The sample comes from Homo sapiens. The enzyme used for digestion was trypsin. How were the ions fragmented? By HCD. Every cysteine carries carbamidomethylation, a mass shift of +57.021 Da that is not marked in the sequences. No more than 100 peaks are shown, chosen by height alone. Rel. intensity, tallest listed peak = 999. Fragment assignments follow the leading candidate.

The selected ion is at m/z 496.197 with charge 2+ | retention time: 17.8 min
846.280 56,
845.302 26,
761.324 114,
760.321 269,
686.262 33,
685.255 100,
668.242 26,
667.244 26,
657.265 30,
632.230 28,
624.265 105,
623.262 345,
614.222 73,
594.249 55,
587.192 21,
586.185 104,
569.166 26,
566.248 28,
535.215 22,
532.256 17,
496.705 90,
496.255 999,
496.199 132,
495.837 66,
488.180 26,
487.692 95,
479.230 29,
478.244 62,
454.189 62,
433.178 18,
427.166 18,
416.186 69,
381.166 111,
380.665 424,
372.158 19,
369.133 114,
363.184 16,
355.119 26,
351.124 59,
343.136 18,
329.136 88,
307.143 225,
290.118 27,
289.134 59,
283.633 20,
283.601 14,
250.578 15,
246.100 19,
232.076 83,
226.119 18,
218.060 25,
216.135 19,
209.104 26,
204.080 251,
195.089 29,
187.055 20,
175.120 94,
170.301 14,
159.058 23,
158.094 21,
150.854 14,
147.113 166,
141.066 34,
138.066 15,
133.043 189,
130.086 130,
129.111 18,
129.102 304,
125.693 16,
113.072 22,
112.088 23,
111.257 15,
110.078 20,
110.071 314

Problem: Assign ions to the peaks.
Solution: y(1) 147.113, y(2) 307.143, y(4) 566.248, y(5) 623.262, y(6) 760.321, y(6)++ 380.665, y(7)++ 416.186, b(2) 232.076, b(3) 369.133, b(5) 586.185, b(6) 685.255, b(6)++ 343.136, y(1)-H2O 129.102, y(1)-NH3 130.086, y(2)-H2O 289.134, y(2)-NH3 290.118, y(6)-NH3++ 372.158, b(3)-H2O 351.124, b(6)-H2O 667.244, a(1) 133.043, a(2) 204.080, precursor-NH3++ 487.692, precursor++ 496.199, internal HG 195.089, internal AH 209.104, internal GC 218.060, internal HGC 355.119, internal HGCV 454.189, immonium H 110.071, y(6)++ isotope 381.166, precursor++ isotope 496.705, b(5) isotope 587.192, y(5) isotope 624.265, b(6) isotope 686.262, y(6) isotope 761.324

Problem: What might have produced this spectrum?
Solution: CAHGCVCK 0.99

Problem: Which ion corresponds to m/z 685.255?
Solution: The peak at m/z 685.255 is assigned to b(6), which represents the first 6 residues (CAHGCV), charge 1+.

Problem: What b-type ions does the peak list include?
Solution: b2, b3, b5 and b6.

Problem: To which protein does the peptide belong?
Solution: Metallothionein-1M (MT1M, Q8N339), residues 44 to 51.